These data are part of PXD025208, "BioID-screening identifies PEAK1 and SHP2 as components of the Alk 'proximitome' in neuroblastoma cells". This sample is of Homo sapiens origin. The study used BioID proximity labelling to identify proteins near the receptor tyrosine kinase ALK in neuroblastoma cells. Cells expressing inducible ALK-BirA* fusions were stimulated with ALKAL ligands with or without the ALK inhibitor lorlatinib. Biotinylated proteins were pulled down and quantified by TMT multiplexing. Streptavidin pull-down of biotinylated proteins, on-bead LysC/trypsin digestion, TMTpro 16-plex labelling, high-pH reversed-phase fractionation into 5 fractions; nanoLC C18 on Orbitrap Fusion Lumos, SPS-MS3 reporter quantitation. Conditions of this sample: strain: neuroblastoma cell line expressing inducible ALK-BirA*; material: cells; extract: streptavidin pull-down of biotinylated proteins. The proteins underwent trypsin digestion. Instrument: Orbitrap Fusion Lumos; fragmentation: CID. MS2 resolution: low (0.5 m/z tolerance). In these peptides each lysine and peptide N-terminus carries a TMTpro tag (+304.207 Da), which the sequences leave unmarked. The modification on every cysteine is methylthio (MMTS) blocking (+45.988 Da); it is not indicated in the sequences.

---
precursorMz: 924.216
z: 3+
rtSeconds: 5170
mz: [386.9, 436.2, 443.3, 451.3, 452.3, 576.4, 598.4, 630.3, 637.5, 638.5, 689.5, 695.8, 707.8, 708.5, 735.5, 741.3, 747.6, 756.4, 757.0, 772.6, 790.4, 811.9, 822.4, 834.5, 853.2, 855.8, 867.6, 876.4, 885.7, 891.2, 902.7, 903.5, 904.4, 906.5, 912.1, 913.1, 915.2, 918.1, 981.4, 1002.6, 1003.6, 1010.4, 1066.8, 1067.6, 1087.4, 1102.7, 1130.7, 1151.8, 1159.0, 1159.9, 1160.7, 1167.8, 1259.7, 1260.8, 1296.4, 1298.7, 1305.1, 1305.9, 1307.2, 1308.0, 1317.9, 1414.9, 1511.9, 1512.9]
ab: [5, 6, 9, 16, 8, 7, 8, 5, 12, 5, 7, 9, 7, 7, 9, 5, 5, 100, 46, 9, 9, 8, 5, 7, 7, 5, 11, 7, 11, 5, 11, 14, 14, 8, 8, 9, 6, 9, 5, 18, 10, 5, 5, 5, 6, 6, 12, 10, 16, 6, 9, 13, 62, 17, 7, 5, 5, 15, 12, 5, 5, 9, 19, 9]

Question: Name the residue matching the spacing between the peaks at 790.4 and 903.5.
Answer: The gap comes to 113.1. The residue that fits is leucine or isoleucine (L/I), residue mass 113.1.

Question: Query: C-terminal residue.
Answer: That is lysine (K).

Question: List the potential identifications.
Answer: ALSITLVQEPPPVSTVVHFK
Match probability: 0.99

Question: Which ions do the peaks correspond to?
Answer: 451.3 -> y1 | 598.4 -> y2 | 735.5 -> y3 | 834.5 -> y4 | 1317.9 -> y9 | 1414.9 -> y10 | 1511.9 -> y11 | 756.4 -> y11^2 | 576.4 -> b3 | 689.5 -> b4 | 790.4 -> b5 | 903.5 -> b6 | 1002.6 -> b7 | 1130.7 -> b8 | 1259.7 -> b9 | 1087.4 -> b18^2 | 1160.7 -> b19^2 | 747.6 -> y11-H2O^2 | 811.9 -> y12-H2O^2 | 772.6 -> b5-H2O | 1151.8 -> b19-H2O^2 | 1003.6 -> b7 M+1 | 1260.8 -> b9 M+1 | 1512.9 -> y11 M+1